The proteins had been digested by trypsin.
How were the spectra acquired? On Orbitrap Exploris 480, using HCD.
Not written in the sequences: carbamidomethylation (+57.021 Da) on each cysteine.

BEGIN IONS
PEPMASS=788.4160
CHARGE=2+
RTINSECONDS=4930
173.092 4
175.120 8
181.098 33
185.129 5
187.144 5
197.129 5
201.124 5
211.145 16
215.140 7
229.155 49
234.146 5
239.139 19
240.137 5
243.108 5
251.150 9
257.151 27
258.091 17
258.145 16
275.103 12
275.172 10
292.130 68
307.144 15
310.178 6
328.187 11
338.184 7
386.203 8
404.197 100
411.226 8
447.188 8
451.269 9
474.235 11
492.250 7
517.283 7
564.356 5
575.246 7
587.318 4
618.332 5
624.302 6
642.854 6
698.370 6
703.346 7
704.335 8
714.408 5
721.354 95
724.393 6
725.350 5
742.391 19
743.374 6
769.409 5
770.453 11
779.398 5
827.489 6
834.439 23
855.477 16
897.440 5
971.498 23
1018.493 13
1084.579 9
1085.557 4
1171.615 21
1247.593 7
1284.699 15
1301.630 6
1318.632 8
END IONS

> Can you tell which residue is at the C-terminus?
Lysine (K)

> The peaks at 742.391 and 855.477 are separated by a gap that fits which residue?
gap=113.086; residue=leucine or isoleucine (L/I); residue mass=113.084

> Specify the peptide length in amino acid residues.
Number of residues: 13.

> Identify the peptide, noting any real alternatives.
YQISIHLPGYEQK, firm, 99%

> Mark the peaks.
721.354 y6+ | 292.130 b2+ | 971.498 y8+ | 834.439 y7+ | 1171.615 y10+ | 742.391 b6+ | 855.477 b7+ | 211.145 int. LP | 258.145 y2-NH3+ | 1284.699 y11+ | 275.103 b2-NH3+ | 474.235 b4-H2O+ | 275.172 y2+ | 1084.579 y9+ | 251.150 int. IH | 451.269 int. ISIH | 386.203 y3-H2O+ | 447.188 int. PGYE | 703.346 y6-H2O+ | 575.246 int. PGYEQ | 492.250 b4+ | 338.184 int. SIH | 642.854 y11++ | 698.370 y12-NH3++ | 624.302 y5+ | 201.124 int. IS | 587.318 b5-H2O+

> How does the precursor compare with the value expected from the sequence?
Against the calculated m/z of 788.4119, the error is +5.2 ppm.

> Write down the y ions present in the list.
y2, y5, y6, y7, y8, y9, y10 and y11.

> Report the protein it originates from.
Heat shock protein 25.4 (100141506, B0ZT34), residues 84 to 96.